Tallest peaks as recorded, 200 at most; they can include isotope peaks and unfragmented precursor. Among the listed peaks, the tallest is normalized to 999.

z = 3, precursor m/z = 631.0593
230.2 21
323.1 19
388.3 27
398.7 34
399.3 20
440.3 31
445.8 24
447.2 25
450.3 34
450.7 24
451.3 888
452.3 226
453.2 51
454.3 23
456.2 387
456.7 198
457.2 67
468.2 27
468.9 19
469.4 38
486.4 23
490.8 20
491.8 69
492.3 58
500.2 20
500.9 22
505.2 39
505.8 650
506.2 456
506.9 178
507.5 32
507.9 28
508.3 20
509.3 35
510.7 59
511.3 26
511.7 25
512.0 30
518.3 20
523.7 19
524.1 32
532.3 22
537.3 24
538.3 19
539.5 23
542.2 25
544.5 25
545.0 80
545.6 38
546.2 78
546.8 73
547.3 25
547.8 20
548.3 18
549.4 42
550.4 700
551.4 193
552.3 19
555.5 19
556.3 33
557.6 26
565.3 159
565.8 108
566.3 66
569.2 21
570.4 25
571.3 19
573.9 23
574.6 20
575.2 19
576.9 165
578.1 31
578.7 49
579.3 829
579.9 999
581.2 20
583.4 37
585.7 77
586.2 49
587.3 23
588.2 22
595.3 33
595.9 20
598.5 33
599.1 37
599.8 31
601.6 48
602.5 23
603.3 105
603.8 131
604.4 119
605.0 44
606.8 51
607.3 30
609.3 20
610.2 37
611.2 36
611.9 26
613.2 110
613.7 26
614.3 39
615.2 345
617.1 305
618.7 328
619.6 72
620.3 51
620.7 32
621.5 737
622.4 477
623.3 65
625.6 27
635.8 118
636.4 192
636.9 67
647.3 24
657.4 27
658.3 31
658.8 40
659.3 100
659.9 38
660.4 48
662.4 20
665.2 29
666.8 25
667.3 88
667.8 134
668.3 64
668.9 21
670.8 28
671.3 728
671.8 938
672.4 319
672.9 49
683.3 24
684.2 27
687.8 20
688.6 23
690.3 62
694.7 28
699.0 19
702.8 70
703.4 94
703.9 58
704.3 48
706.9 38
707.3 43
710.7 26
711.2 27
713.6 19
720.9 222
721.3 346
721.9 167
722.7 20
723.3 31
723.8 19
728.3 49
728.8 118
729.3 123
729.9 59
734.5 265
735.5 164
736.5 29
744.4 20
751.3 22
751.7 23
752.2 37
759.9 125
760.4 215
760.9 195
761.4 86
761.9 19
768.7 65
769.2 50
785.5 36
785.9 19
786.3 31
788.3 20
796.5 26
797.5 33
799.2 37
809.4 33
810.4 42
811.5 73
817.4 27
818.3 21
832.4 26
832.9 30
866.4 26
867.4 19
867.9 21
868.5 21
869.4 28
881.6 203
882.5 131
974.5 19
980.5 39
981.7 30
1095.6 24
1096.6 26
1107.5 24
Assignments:
ion	m/z
b9^2	671.8
y1	451.3
b7^2	579.3
y3	621.5
y2	550.4
b6^2	505.8
b5^2	456.2
b10^2	721.3
y8^2	617.1
y4	734.5
y1 iso1	452.3
y5	881.6
y2 iso1	551.4
b8^2	636.4
y4 iso1	735.5
y5 iso1	882.5
y3-17	604.4
b3	659.3
b4	796.5
Top hit: (tmtpro)-LQLHDVFIAVK(tmtpro) (prob. 0.99)
Formula: C77[13C]14H149N17[15N]4O21 | Theoretical neutral mass: 1890.1588 Da | Intensity explained: 39% | Backbone bonds with an ion: 8 of 10 | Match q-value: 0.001 | From protein: Beta-1,3-N-acetylglucosaminyltransferase manic fringe (MFNG, O00587) | Species: Homo sapiens

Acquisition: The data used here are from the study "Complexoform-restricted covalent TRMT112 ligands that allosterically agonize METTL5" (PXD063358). In terms of species, the sample is from Homo sapiens. Experimental condition: strain: Ramos; material: cells; extract: streptavidin enrichment of probe-labelled proteins (protein-directed ABPP); method: TMT multiplex, MS3, Orbitrap; multiplexed conditions: DMSO or competitors FWG-1A, FWG-1B, FWG-2A, FWG-2B (50 µM, 3 h) followed by alkyne probes FWG-3A, FWG-3B, FWG-4A, FWG-4B (10 µM, 1 h); fraction: 10. Digestion of the proteins employed trypsin. Fragment ions were generated by CID. Low-resolution MS/MS; allow 0.5 m/z on fragment masses.